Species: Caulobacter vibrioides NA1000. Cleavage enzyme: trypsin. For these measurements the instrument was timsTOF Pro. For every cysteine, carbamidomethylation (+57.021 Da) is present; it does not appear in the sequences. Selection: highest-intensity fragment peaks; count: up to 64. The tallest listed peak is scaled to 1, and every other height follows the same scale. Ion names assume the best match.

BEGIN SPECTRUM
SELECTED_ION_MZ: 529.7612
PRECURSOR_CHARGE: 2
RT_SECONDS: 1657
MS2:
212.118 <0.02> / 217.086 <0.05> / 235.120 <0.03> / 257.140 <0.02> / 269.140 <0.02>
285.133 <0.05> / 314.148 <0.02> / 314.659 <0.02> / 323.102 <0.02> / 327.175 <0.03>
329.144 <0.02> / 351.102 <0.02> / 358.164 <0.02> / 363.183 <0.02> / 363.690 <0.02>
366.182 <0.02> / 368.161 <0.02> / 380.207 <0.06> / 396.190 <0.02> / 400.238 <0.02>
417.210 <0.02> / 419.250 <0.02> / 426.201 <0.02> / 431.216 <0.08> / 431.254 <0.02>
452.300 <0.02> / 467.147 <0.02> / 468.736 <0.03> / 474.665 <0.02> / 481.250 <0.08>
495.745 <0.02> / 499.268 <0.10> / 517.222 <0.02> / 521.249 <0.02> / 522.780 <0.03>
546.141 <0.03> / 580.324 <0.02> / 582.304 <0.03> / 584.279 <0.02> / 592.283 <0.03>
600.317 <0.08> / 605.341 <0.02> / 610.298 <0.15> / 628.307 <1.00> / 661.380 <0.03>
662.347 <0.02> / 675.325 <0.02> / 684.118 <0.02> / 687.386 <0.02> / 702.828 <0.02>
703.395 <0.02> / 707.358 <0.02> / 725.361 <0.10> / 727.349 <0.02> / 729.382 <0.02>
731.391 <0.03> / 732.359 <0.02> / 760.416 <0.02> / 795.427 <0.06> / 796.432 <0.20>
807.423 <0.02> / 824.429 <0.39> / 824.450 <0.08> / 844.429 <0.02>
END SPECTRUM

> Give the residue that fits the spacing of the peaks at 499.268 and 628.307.
Spacing 129.039 -> glutamate (E), residue mass 129.043.

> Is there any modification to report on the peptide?
No reportable modification.

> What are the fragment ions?
y4 = 431.216, b2 +HF = 285.133, b4 +LT = 499.268, b5 +E = 628.307, b5 2+ = 314.659, b6 +P = 725.361, b6 2+ = 363.183, b7 +V = 824.429, y2-H2O = 217.086, b3-H2O = 380.207, b4-H2O = 481.250, b5-H2O = 610.298, b6-H2O = 707.358, a2 = 257.140, a5 = 600.317, a7 = 796.432, parent-NH3 2+ = 521.249

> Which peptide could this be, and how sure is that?
HFLTEPVES [0.99]